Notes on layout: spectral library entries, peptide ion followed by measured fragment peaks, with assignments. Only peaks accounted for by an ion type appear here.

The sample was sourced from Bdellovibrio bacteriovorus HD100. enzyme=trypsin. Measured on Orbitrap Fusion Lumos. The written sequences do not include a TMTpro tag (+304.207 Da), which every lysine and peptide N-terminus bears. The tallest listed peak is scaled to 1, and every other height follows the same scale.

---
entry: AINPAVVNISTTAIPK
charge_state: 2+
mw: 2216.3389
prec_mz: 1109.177
ms2:
  305.213: 0.04  # whole tag
  376.251: 0.20  # b1
  489.334: 0.17  # b2
  548.371: 1.00  # y2
  575.383: 0.06  # a3
  603.377: 0.36  # b3
  661.457: 0.10  # y3
  743.466: 0.04  # a5
  771.467: 0.18  # b5
  833.538: 0.05  # y5
  870.534: 0.27  # b6
  934.587: 0.04  # y6
  969.607: 0.13  # b7
  1021.621: 0.05  # y7
  1083.646: 0.10  # b8
  1196.738: 0.08  # b9
  1366.811: 0.04  # b11-H2O
Est. probability: 99%